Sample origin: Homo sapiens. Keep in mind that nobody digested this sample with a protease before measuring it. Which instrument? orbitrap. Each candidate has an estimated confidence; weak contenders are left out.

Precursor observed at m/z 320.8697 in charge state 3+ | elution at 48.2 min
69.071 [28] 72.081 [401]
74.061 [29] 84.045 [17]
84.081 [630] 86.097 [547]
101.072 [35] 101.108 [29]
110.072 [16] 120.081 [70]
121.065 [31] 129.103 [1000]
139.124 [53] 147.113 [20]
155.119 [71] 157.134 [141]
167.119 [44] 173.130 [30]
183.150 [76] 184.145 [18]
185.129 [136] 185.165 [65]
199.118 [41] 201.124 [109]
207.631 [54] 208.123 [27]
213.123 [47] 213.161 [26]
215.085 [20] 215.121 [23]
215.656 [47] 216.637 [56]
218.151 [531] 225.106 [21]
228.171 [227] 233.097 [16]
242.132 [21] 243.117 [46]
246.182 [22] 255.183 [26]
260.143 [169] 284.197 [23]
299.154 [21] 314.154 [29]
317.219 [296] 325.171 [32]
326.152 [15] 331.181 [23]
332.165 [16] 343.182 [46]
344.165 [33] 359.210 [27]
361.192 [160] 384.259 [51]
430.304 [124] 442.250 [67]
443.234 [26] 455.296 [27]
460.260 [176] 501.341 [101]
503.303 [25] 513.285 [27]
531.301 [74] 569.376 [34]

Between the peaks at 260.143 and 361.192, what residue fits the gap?
A gap of 101.049 fits threonine (T), residue mass 101.048.

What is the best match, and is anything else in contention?
1. KMTVAIVKA: 99%

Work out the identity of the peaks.
imm V 72.081, imm T 74.061, imm K-NH3 84.081, imm L/I 86.097, a1 101.108, internal AI-CO 157.134, internal AI 185.129, internal IV-CO 185.165, y2-NH3 201.124, internal IV 213.161, internal MT-H2O 215.085, y4^2 215.656, y2 218.151, internal VK 228.171, internal MT 233.097, b2-H2O 242.132, b2-NH3 243.117, b2 260.143, internal VAI 284.197, internal MTV-H2O 314.154, y3 317.219, internal MTV 332.165, b3-H2O 343.182, b3-NH3 344.165, b3 361.192, y4 430.304, b4-H2O 442.250, b4-NH3 443.234, b4 460.260, y5 501.341, a5 503.303, b5-H2O 513.285, b5 531.301

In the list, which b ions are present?
b2, b3, b4 and b5.

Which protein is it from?
Dual specificity mitogen-activated protein kinase kinase 7 (MAP2K7, O14733), residues 221 to 229.

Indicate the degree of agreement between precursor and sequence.
m/z (calc) = 320.8685; error = +3.6 ppm.